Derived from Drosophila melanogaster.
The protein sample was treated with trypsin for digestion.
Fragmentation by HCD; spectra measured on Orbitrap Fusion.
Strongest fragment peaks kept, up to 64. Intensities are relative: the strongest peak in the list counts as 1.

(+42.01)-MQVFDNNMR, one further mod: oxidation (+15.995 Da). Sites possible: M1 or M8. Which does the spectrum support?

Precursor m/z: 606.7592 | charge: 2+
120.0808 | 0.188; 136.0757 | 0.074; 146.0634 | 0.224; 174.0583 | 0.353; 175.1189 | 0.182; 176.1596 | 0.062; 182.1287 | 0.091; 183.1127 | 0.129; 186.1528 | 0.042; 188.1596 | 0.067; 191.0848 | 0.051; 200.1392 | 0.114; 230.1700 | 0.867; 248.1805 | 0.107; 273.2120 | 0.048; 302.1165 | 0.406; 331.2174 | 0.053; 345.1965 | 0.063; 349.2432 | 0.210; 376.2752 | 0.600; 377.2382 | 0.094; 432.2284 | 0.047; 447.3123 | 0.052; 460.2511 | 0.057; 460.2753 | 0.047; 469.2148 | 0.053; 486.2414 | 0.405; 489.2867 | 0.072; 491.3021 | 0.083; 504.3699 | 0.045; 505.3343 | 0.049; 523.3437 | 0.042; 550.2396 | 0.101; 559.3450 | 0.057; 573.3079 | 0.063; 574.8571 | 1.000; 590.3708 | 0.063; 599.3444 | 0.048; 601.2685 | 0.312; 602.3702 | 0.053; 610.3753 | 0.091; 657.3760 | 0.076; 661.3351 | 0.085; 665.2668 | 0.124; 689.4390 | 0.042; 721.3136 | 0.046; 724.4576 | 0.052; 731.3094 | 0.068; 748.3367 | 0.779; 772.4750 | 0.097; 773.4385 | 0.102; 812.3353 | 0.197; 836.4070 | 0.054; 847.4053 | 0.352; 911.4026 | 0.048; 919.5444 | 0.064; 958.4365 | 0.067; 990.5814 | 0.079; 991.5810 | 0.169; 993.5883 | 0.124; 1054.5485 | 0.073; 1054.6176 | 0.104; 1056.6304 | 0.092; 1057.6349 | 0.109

The modification is located at M8, i.e. (+42.01)-MQVFDNNM(+15.99)R. Fits M8, not M1: b1 at 174.0583, b2 at 302.1165 and y6 at 812.3353.

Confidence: high, 99%
Matched peaks: 175.1189 (y1) | 550.2396 (y4) | 665.2668 (y5) | 812.3353 (y6) | 911.4026 (y7) | 174.0583 (b1) | 302.1165 (b2) | 486.2414 (y4-64) | 601.2685 (y5-64) | 748.3367 (y6-64) | 847.4053 (y7-64) | 146.0634 (a1) | 120.0808 (immonium F)